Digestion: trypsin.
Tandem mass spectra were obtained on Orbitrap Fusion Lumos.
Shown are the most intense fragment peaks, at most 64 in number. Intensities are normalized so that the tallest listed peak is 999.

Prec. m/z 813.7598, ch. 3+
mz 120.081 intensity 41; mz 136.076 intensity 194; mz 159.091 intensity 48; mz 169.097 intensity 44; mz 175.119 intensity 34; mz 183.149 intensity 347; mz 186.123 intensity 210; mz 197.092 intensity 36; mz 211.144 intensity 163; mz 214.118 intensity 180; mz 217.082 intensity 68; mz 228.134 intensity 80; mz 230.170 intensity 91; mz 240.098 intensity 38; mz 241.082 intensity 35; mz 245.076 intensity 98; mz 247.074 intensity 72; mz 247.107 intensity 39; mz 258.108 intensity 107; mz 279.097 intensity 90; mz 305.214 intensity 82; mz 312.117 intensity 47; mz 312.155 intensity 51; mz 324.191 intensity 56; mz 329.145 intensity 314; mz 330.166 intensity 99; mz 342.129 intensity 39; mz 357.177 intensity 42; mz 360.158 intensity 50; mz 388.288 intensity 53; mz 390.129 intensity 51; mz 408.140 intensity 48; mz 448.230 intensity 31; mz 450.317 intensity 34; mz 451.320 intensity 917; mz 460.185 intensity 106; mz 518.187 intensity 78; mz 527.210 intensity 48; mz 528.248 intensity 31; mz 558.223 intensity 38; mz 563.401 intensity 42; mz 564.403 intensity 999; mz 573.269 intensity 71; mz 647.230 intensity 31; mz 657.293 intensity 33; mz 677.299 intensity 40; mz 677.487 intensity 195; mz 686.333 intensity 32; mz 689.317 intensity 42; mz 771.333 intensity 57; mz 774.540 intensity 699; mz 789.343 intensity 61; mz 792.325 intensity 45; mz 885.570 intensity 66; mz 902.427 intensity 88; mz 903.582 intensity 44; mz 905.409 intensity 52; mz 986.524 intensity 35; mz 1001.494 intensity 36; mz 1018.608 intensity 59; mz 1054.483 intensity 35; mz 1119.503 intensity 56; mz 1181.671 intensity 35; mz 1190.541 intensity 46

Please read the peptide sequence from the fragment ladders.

Since the precursor at m/z 813.7598 has charge 3+, its neutral mass is 2438.258 Da.

y series, C-terminal residue first, counted from water plus a proton (19.018):
y1 451.320: +432.302 = K(+304.21)
y2 564.403: +113.083 = L/I
y3 677.487: +113.084 = L/I
y4 774.540: +97.053 = P
y5 903.582: +129.042 = E
y6 1018.608: +115.026 = D
y7 1181.671: +163.063 = Y
From: last y ion; to: whole peptide (MH+); difference: 1257.59 = residues left unassigned

b ladder as read from the N-terminus, with a proton (1.007) as the base:
b2 214.118: +213.111 = a gap that may be G + R, or N + V (this step gives no order)
b3 329.145: +115.027 = D
b4 460.185: +131.040 = M
b5 573.269: +113.084 = L/I
b7 789.343: +216.074 = a gap that may be D + T, or E + S (this step gives no order)
b8 902.427: +113.084 = L/I
b9 1001.494: +99.067 = V

b 1001.494 plus y 1181.671 differs from the neutral mass plus two protons by 257.11 = a gap that may be A + W, or E + Q (this step gives no order)

Result: [213.111]DML[216.074]LV[257.11]YDEPLLK(tmtpro), incomplete where a mass is shown. L is written for L/I.

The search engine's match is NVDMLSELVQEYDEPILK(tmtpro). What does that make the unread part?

- NV: calculated 213.111, observed 213.111
- SE: calculated 216.075, observed 216.074
- QE: calculated 257.101, observed 257.11
The whole peptide comes to 2438.258 Da, against 2438.258 measured.

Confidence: 99%
Labelled peaks: 451.320: y1, 564.403: y2, 677.487: y3, 774.540: y4, 903.582: y5, 1018.608: y6, 1181.671: y7, 214.118: b2, 329.145: b3, 460.185: b4, 573.269: b5, 789.343: b7, 902.427: b8, 1001.494: b9, 885.570: y5-H2O, 197.092: b2-NH3, 312.117: b3-NH3, 771.333: b7-H2O, 186.123: a2, 183.149: internal PI-CO, 211.144: internal PI, 217.082: internal SE, 228.134: internal VQ, 240.098: internal QE-H2O, 245.076: internal DE, 247.074: internal DM, 258.108: internal QE, 279.097: internal YD, 312.155: internal LSE-H2O, 330.166: internal LSE, 342.129: internal DEP, 357.177: internal VQE, 360.158: internal DML, 390.129: internal EYD-H2O, 408.140: internal EYD, 136.076: immonium Y, 305.214: tag ion